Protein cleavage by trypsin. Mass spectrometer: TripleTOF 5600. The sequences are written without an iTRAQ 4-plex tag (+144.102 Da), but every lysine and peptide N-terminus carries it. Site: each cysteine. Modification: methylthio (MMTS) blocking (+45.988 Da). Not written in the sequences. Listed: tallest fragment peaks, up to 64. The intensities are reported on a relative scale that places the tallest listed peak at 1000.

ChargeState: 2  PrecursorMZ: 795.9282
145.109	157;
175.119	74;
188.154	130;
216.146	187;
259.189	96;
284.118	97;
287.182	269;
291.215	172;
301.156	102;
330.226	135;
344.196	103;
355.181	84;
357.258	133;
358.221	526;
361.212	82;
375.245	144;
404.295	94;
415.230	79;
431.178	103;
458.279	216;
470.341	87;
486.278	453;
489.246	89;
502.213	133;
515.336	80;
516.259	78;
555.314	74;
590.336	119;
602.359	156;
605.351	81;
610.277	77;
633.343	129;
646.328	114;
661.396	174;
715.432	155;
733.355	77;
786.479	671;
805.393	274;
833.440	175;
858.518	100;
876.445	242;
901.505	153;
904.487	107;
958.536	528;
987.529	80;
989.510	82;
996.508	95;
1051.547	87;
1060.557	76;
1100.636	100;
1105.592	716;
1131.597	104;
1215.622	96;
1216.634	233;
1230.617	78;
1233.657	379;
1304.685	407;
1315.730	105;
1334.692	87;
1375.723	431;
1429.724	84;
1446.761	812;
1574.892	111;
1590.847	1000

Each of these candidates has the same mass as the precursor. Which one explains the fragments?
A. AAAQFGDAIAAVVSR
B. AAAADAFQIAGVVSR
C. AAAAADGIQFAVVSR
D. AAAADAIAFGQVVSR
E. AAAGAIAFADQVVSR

The answer is A.

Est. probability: 99%
Peak labels: 1105.592 is y(11) | 786.479 is y(8) | 958.536 is y(10) | 358.221 is b(3) | 486.278 is b(4) | 1375.723 is y(14) | 1304.685 is y(13) | 1233.657 is y(12) | 805.393 is b(7) | 287.182 is b(2) | 876.445 is b(8) | 1216.634 is y(12)-NH3 | 458.279 is a(4) | 216.146 is b(1) | 145.109 is tag ion | 602.359 is y(6) | 715.432 is y(7) | 901.505 is y(9) | 330.226 is a(3) | 188.154 is a(1) | 633.343 is b(5) | 1131.597 is b(11) | 344.196 is y(3)-NH3 | 259.189 is a(2) | 361.212 is y(3) | 989.510 is b(9) | 605.351 is a(5) | 1060.557 is b(10) | 175.119 is y(1)